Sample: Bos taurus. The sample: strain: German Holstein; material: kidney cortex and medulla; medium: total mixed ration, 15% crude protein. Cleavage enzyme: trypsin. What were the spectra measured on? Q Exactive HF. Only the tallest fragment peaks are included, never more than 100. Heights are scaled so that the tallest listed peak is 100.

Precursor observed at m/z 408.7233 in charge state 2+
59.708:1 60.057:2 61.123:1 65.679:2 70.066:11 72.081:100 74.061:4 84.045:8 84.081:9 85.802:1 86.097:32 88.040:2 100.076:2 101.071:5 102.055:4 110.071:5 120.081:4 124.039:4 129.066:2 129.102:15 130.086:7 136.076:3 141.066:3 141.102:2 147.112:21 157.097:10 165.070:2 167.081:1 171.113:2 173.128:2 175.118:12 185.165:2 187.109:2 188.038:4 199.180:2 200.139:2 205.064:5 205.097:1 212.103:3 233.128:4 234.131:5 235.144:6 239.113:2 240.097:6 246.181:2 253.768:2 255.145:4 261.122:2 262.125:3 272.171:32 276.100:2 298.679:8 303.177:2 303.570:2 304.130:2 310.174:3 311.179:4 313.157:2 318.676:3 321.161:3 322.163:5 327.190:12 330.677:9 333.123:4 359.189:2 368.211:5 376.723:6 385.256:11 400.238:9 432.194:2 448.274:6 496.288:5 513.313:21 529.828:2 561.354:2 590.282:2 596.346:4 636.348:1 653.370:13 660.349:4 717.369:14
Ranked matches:
#1 VGM[+15.9949]QIPR [firm]
Modified residues: oxidation on M3
Chemical formula: C34H61N11O10S
Explained intensity: 66%
Backbone bonds with an ion: 6 of 6
From protein: NADH-ubiquinone oxidoreductase 75 kDa subunit, mitochondrial (NDUFS1, P15690)
Residues: 56-62
Neutral mass: 815.432 Da
Stretches of unproven order: none
Interpreted peaks: 70.07 is imm(P), 72.08 is imm(V), 84.05 is imm(Q-NH3), 86.10 is imm(L/I), 101.07 is imm(Q), 129.10 is a2, 157.10 is b2, 175.12 is y1, 205.06 is internal GM[+15.9949], 255.15 is y2-NH3, 272.17 is y2, 276.10 is internal M[+15.9949]Q, 298.68 is y5-CH4SO^2, 304.13 is b3, 322.16 is y5-NH3^2, 327.19 is y6-CH4SO^2, 330.68 is y5^2, 333.12 is internal GM[+15.9949]Q, 359.19 is y6^2, 376.72 is precursor-CH4SO^2, 385.26 is y3, 432.19 is b4, 496.29 is y4-NH3, 513.31 is y4, 596.35 is y5-CH4SO, 653.37 is y6-CH4SO, 660.35 is y5, 717.37 is y6